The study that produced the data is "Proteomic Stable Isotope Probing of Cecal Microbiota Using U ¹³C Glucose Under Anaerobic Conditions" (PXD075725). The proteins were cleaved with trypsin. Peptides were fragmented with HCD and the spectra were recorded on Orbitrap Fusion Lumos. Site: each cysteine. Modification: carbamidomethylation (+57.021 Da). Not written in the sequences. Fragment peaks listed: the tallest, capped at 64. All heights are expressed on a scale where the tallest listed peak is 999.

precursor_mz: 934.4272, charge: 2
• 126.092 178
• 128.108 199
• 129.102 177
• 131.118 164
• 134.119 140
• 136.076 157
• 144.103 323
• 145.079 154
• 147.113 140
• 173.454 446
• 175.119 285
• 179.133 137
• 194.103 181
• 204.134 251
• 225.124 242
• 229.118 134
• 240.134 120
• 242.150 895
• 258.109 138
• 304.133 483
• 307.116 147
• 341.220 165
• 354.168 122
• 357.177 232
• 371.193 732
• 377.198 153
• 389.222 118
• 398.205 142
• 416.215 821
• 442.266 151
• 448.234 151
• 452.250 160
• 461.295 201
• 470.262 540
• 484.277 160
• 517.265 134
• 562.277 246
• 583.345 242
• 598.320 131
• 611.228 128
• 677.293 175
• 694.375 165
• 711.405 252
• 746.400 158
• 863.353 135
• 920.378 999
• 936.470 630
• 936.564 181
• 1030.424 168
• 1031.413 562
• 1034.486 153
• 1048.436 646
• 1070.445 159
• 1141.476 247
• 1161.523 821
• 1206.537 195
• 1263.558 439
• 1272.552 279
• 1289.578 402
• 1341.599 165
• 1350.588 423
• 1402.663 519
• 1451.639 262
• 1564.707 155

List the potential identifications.
VGM(+15.99)LTSGGDCQALNAAMR
Estimated confidence: high, 99%

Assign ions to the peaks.
- y1, 175.119
- y3, 377.198
- y4, 448.234
- y5, 562.277
- y7, 746.400
- y9, 1034.486
- y11, 1206.537
- y12, 1263.558
- y13, 1350.588
- y14, 1451.639
- b3, 304.133
- b3-CH4SO, 240.134
- b7-CH4SO, 598.320
- a2, 129.102

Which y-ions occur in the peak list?
y1, y3, y4, y5, y7, y9, y11, y12, y13 and y14.

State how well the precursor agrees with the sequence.
The theoretical value, m/z 934.4266, yields a relative error of +0.6 ppm.

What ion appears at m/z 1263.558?
The annotation at m/z 1263.558 is y12, which stands for the last 12 residues (GGDCQALNAAMR), charge 1+.

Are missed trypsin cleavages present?
The peptide contains none.